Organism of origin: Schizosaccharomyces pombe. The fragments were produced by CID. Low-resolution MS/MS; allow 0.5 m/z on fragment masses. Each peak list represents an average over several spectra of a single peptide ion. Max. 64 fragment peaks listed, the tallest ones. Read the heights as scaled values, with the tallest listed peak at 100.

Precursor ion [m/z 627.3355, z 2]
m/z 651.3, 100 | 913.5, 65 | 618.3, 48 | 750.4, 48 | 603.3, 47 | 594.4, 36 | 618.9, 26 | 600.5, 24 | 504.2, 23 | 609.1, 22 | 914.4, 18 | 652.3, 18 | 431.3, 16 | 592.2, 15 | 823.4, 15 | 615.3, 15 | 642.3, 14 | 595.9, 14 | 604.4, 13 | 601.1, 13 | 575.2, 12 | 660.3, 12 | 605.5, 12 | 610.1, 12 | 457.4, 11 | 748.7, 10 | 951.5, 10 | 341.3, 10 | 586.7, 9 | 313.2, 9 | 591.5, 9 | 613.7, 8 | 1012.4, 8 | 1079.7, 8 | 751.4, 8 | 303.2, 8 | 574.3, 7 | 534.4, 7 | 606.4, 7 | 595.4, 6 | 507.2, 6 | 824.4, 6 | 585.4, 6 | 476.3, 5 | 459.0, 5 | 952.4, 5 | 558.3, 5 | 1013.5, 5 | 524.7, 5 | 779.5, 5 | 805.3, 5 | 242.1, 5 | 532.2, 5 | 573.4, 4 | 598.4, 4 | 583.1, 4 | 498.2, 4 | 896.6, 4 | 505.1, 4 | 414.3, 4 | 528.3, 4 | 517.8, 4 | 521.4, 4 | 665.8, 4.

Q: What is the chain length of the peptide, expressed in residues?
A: A total of 11 residues.

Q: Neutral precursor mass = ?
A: 1252.656 Da [(m/z − 1.00728) × 2].

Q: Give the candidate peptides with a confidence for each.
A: AGLVYVGYQQR
Certainty: 99%

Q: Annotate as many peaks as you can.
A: 242.1 is b3+ | 303.2 is y2+ | 313.2 is a4+ | 341.3 is b4+ | 414.3 is y3-NH3+ | 431.3 is y3+ | 457.4 is y7++ | 476.3 is a5+ | 504.2 is b5+ | 505.1 is b5+ isotope | 585.4 is b6-H2O+ | 594.4 is y4+ | 595.4 is y4+ isotope | 603.3 is b6+ | 604.4 is b6+ isotope | 618.3 is precursor-H2O++ | 642.3 is b7-H2O+ | 651.3 is y5+ | 652.3 is y5+ isotope | 660.3 is b7+ | 750.4 is y6+ | 751.4 is y6+ isotope | 805.3 is b8-H2O+ | 823.4 is b8+ | 824.4 is b8+ isotope | 913.5 is y7+ | 914.4 is y7+ isotope | 951.5 is b9+ | 952.4 is b9+ isotope | 1012.4 is y8+ | 1013.5 is y8+ isotope | 1079.7 is b10+

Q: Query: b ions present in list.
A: b3, b4, b5, b6, b7, b8, b9 and b10.

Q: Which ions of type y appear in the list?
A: y2, y3, y4, y5, y6, y7 and y8.

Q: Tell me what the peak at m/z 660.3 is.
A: That's b7+ at m/z 660.3, in other words the first 7 residues (AGLVYVG), charge 1+.